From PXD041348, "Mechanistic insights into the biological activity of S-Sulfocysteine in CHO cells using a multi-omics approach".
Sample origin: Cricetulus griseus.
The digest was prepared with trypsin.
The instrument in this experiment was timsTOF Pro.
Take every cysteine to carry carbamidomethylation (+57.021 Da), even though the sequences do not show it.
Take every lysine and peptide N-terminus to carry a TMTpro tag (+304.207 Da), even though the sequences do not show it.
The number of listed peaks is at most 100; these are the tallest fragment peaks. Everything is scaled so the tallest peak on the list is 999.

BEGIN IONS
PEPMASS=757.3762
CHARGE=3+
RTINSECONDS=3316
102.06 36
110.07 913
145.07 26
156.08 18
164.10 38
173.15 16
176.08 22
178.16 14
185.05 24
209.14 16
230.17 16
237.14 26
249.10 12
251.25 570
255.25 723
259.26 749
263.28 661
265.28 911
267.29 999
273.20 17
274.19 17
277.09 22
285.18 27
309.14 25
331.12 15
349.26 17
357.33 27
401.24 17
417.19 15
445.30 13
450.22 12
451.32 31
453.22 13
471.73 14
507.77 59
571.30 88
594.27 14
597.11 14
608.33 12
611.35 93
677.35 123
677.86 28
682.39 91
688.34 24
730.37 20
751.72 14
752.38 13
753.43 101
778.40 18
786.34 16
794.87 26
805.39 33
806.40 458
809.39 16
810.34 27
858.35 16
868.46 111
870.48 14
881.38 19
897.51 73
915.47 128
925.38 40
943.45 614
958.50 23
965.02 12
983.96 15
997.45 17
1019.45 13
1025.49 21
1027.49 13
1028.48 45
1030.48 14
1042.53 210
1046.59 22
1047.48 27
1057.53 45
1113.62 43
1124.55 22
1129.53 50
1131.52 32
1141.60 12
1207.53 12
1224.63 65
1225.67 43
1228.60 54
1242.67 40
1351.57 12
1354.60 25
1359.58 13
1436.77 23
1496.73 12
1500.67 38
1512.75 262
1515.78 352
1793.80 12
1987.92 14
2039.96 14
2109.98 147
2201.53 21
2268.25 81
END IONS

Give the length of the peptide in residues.
Peptide length = 16 residues.

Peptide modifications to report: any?
Negative.

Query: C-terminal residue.
Lysine, i.e. K.

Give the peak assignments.
y1 +K 451.32
y2 +C 611.35
y3 +A 682.39
y4 +A 753.43
y5 +D 868.46
y6 +C 1028.48
y7 +T 1129.53
y8 +V 1228.60
b5 677.35
b6 +E 806.40
b7 +H 943.45
b8 +V 1042.53
b9 +V 1141.60
b9^2 571.30
b13^2 794.87
b8-NH3 1025.49
b9-NH3 1124.55
b10-H2O 1224.63
b12-NH3 1500.67
a6 778.40
immonium E 102.06
immonium H 110.07

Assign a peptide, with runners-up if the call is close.
- GSGGNEHVVTCDAACK	99%

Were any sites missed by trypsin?
No, none.

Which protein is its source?
Transmembrane protein 214 (Tmem214, A0A8C2MYY7), residues 453 to 468 (other genes whose proteins hold it: 1).